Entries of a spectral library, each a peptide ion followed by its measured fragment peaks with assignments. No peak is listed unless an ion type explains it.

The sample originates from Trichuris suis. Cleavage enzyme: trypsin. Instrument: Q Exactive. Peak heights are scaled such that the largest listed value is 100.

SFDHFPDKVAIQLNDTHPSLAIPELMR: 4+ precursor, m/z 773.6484
[239.115, 10] = internal TH
[242.150, 8] = internal IQ
[253.093, 14] = internal DH
[285.134, 14] = internal HF
[323.172, 10] = y5++
[369.213, 9] = internal PSLA
[400.162, 15] = internal FDH
[419.244, 9] = y3+
[459.196, 12] = a4+
[487.194, 19] = b4+
[528.252, 7] = b9-H2O++
[537.256, 10] = b9++
[572.773, 12] = b10++
[606.264, 19] = a5+
[628.311, 10] = y5-NH3+
[634.263, 45] = b5+
[645.340, 80] = y5+
[758.426, 23] = y6+
[797.399, 8] = y14++
[829.464, 27] = y7+
[853.953, 12] = y15++
[909.471, 17] = y16-NH3++
[917.964, 8] = y16++
[942.548, 16] = y8+
[974.520, 15] = y17++
[1010.048, 14] = y18++
[1029.580, 23] = y9+
[1126.630, 100] = y10+
[1144.540, 9] = b10+
Conf.: almost certain

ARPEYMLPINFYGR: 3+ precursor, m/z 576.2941
[120.081, 22] = imm(F)
[136.076, 23] = imm(Y)
[158.093, 6] = y1-NH3+
[175.119, 21] = y1+
[183.149, 43] = internal LP-CO
[199.108, 4] = internal PE-CO
[211.119, 12] = b2-NH3+
[211.144, 14] = internal LP
[215.115, 3] = y2-NH3+
[227.103, 6] = internal PE
[228.147, 9] = b2+
[232.141, 6] = y2+
[234.124, 5] = internal NF-CO
[262.118, 5] = internal NF
[325.188, 14] = internal PIN
[374.677, 3] = b6++
[378.175, 8] = y3-NH3+
[395.204, 17] = y3+
[431.221, 5] = b7++
[433.731, 11] = y7++
[454.241, 17] = b4+
[472.257, 4] = internal PINF
[542.271, 18] = y4+
[589.311, 11] = a5+
[617.304, 49] = b5+
[639.290, 9] = y5-NH3+
[656.315, 78] = y5+
[720.349, 41] = a6+
[748.344, 90] = b6+
[752.376, 10] = y6-NH3+
[769.399, 26] = y6+
[833.432, 39] = a7+
[849.433, 9] = y7-NH3+
[861.429, 50] = b7+
[866.451, 100] = y7+
[979.536, 3] = y8+
Conf.: almost certain